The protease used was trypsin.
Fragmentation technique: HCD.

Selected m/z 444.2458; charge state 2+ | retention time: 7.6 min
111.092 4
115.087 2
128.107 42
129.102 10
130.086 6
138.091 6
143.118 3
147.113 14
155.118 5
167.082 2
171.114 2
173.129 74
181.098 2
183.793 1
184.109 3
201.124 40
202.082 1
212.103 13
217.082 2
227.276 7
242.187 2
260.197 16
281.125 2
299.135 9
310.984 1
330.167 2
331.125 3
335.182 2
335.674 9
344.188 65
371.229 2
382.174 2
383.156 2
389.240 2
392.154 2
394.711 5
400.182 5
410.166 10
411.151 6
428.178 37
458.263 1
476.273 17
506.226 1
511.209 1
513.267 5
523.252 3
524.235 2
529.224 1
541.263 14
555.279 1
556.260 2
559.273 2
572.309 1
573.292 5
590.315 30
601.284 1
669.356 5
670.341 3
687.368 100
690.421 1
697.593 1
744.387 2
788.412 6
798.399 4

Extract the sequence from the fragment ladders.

The neutral mass of the precursor (m/z 444.2458, 2+) is 886.477 Da.

From the C-terminus, the y series, with water plus one proton (19.018) as its origin:
y1 147.113: +128.095 = K
y2 260.197: +113.084 = L/I
y3 389.240: +129.043 = E
y4 476.273: +87.033 = S
y5 590.315: +114.042 = N
y6 687.368: +97.053 = P
y7 788.412: +101.044 = T
Difference between MH+ and the last y ion: 99.07 = V

The sequence assigned to this spectrum is VTPNSEIK, and its computed mass is 886.476 Da. The mass differences alone cannot distinguish L from I.

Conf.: firm, 99%
Ions assigned: y1-H2O+ 129.102, y1-NH3+ 130.086, y1+ 147.113, a2+ 173.129, internal-PN-CO 184.109, b2+ 201.124, internal-NS 202.082, internal-PN 212.103, internal-SE 217.082, y2-H2O+ 242.187, y2+ 260.197, internal-PNS-H2O 281.125, internal-PNS 299.135, internal-SEI 330.167, internal-NSE 331.125, y6-H2O++ 335.182, y6-NH3++ 335.674, y6++ 344.188, y3-H2O+ 371.229, y3+ 389.240, y7++ 394.711, internal-TPNS 400.182, internal-PNSE 428.178, y4-H2O+ 458.263, y4+ 476.273, internal-PNSEI 541.263, y5-H2O+ 572.309, y5-NH3+ 573.292, y5+ 590.315, y6-H2O+ 669.356, y6-NH3+ 670.341, y6+ 687.368, y7+ 788.412